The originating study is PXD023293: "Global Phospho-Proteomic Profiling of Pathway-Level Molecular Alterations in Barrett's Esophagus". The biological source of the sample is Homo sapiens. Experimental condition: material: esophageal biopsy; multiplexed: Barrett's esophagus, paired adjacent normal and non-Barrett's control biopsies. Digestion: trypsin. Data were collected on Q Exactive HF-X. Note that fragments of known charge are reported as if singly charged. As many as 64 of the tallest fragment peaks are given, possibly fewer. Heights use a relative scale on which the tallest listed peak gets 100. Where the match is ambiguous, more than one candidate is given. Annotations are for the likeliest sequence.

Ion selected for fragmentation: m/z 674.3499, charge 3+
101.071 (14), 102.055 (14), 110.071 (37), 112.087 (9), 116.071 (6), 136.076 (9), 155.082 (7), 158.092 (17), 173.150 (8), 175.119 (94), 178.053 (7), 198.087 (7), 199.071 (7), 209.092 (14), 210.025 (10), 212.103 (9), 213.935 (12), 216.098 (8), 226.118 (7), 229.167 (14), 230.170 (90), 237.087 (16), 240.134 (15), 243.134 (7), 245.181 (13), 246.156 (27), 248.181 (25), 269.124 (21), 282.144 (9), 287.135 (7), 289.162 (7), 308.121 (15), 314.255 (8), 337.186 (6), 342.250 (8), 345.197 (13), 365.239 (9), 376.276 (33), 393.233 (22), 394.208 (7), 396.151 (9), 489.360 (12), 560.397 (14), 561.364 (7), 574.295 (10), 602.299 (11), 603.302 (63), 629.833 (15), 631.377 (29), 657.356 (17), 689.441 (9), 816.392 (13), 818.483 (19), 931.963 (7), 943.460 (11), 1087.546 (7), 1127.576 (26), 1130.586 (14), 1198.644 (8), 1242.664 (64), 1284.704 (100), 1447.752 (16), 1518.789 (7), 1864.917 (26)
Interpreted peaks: {"imm(Q)": 101.071, "imm(E)": 102.055, "imm(R-NH3)": 112.087, "y1-NH3": 158.092, "y1": 175.119, "intact tag": 230.170, "y2": 246.156, "b1": 345.197, "y5": 574.295, "y9-H2O": 1284.704, "b8": 1447.752, "b9": 1518.789}
Peptide matches:
1. [TMT6plex]-DMNEK[TMT6plex]ELEAQEAR | highly likely
Chemical formula: C78[13C]8H143N21[15N]2O30S | Calculated mass: 2020.0301 Da | Mass error: -1.1 ppm | Share of listed intensity explained: 35% | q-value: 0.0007 | Source protein: RNA polymerase II-associated factor 1 homolog (PAF1, Q8N7H5) | Taxon: Homo sapiens